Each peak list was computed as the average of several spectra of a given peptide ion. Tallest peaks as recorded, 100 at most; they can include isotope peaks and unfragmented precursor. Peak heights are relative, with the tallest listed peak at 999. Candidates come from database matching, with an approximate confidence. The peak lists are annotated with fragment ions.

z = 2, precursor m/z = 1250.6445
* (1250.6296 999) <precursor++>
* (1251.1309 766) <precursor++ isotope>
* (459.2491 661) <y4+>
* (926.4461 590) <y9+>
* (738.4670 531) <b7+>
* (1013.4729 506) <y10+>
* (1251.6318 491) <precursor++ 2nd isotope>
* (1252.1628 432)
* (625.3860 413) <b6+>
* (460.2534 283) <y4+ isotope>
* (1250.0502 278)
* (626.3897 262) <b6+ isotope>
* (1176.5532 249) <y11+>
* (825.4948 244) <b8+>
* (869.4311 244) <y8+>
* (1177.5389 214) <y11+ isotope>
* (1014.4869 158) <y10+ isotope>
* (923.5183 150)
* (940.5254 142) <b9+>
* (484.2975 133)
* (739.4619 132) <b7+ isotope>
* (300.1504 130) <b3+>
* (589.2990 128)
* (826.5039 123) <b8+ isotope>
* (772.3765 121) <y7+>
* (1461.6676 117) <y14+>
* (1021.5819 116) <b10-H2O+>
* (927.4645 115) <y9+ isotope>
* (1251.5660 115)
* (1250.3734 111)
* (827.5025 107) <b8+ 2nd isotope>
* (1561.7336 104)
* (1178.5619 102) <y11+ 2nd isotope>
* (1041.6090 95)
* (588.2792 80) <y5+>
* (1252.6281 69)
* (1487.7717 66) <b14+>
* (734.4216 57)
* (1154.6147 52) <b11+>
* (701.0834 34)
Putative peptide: ADLLVLLSDVDGLYSGPPSEPQSK [0.99]
Modifications: none
Chemical formula: C111H178N26O39
Calculated mass: 2499.2745 Da
Backbone bonds with an ion: 14 of 23
Residues the ladder does not order: A1-L3, L4-L6, G12-L13, P18-S19, P21-K24

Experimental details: The sample was prepared from Zea mays. MS/MS fragmentation: CID.